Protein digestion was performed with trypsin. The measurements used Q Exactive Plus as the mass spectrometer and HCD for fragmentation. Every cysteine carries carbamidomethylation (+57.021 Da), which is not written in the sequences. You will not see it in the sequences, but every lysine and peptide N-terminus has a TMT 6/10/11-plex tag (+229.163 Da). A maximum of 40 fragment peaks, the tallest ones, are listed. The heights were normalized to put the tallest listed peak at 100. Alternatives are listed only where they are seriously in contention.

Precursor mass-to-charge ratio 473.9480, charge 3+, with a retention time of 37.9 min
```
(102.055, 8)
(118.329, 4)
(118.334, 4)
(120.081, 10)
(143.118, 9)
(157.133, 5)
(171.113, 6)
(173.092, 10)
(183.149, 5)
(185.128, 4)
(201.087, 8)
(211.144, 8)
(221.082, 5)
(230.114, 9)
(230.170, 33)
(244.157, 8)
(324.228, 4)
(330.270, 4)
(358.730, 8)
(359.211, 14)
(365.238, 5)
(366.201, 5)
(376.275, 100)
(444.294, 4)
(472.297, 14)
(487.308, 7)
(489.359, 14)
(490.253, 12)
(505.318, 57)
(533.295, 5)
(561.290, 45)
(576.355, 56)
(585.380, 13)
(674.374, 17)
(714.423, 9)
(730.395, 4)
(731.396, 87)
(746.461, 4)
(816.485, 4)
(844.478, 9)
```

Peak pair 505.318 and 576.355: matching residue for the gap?
The gap is 71.037, which matches alanine (A), residue mass 71.037.

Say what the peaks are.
{"376.275": "y1+ +K", "505.318": "y2+ +E", "576.355": "y3+ +A", "746.461": "y5+ +GL", "359.211": "b1+ +E", "490.253": "b2+ +M", "561.290": "b3+ +A", "674.374": "b4+ +L", "731.396": "b5+ +G", "844.478": "b6+ +L", "487.308": "y2-H2O+", "244.157": "y2-H2O++", "533.295": "a3+", "816.485": "a6+", "143.118": "internal LG-CO", "157.133": "internal AL-CO", "171.113": "internal LG", "173.092": "internal AE-CO", "185.128": "internal AL", "201.087": "internal AE", "102.055": "immonium E", "230.170": "intact tag"}

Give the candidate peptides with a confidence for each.
1. EMALGLAEK (high, 99%)

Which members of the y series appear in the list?
y1, y2, y3 and y5.

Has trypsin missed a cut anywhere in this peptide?
Missed sites: 0.